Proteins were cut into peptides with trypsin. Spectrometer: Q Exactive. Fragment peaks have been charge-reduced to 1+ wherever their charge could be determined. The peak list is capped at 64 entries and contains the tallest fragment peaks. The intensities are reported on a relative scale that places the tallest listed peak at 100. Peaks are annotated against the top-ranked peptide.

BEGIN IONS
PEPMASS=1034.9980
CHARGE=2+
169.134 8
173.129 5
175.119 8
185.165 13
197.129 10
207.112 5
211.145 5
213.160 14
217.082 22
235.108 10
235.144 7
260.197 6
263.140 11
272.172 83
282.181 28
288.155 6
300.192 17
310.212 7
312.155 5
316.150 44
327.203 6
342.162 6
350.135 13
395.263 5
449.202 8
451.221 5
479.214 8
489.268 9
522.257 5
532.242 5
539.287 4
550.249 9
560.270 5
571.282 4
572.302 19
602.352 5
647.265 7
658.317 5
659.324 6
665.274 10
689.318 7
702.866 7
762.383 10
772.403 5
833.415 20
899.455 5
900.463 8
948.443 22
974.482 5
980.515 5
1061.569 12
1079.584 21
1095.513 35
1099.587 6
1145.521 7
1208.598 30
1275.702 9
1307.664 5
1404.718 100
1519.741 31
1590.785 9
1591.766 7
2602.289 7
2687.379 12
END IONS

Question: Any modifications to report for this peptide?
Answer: Yes; carbamidomethylation on C13.

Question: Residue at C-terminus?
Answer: Lysine, written K.

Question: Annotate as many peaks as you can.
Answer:
ion	m/z
y2	260.197
y4	489.268
y5	602.352
y6	762.383
y7	833.415
y8	948.443
y9	1095.513
y10	1208.598
y11	1307.664
y12	1404.718
y12(2+)	702.866
y13	1519.741
y14	1590.785
b2	217.082
b3	316.150
b4	479.214
b5	550.249
b6	665.274
b9	974.482
b5-H2O	532.242
b6-H2O	647.265
a3	288.155
a4	451.221
a5	522.257
internal PV-CO	169.134
internal VL-CO	185.165
internal PV	197.129
internal YA-CO	207.112
internal VL	213.160
internal YA	235.108
internal VY-CO	235.144
internal VY	263.140
internal PVL	310.212
internal DPV	312.155
internal YAD	350.135
internal DVYA	449.202

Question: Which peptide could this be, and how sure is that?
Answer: TDVYADPVLFDAC(+57.02)INDIK
Reliability: 99%

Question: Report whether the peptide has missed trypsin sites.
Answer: None.

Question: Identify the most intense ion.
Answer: The ion y12 accounts for m/z 1404.718: the last 12 residues (PVLFDACINDIK), charge 1+.